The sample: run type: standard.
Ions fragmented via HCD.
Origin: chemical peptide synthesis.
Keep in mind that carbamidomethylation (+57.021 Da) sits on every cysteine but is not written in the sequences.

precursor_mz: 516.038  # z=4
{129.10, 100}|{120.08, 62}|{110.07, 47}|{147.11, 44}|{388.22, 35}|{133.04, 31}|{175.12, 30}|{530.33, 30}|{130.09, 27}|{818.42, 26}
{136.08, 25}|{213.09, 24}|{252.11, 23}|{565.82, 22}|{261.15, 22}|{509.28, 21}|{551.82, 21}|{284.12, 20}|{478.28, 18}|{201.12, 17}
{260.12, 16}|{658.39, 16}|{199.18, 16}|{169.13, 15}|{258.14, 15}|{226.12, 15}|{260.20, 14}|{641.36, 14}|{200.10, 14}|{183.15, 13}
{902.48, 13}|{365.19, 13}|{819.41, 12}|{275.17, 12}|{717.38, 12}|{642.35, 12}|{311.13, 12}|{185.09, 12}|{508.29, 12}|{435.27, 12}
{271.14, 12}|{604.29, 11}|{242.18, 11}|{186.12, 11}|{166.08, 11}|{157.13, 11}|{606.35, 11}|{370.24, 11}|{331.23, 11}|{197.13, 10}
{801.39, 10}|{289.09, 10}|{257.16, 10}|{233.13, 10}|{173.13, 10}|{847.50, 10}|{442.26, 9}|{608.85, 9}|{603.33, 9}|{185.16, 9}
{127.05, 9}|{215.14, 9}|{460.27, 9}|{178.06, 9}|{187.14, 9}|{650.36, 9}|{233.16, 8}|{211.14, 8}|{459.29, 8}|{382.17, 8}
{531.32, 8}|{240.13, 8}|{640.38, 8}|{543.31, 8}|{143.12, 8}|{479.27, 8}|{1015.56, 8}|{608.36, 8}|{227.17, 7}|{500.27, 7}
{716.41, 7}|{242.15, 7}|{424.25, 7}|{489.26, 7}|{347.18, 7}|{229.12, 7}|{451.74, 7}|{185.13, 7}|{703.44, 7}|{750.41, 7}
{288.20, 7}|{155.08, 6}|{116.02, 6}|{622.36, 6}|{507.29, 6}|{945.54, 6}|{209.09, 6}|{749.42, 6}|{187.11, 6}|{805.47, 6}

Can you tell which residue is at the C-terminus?
Lysine (K)

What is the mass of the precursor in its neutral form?
That works out to 2060.123 Da: (m/z − 1.00728) × 4.

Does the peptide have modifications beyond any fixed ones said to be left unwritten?
Nope.

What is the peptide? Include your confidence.
1. HNLLKQLPDAICQAQALK, probability 99%

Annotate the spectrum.
110.07 -> imm H, 129.10 -> y1-H2O+, 130.09 -> y1-NH3+, 133.04 -> imm C(cam), 147.11 -> y1+, 242.18 -> y2-H2O+, 252.11 -> b2+, 257.16 -> y5-NH3++, 260.20 -> y2+, 271.14 -> internal AQA, 284.12 -> internal PDA, 331.23 -> y3+, 347.18 -> b3-H2O+, 365.19 -> b3+, 370.24 -> internal LKQ, 424.25 -> b7++, 442.26 -> y4-NH3+, 459.29 -> y4+, 460.27 -> b4-H2O+, 478.28 -> b4+, 530.33 -> y5+, 565.82 -> b10++, 622.36 -> b11++, 641.36 -> y6-NH3+, 658.39 -> y6+, 716.41 -> b6-H2O+, 801.39 -> y7-NH3+, 818.42 -> y7+

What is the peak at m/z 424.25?
The m/z 424.25 peak is b7++, meaning the first 7 residues (HNLLKQL), charge 2+.

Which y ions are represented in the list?
y1, y2, y3, y4, y5, y6 and y7.

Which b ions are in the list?
b2, b3, b4, b7, b10 and b11.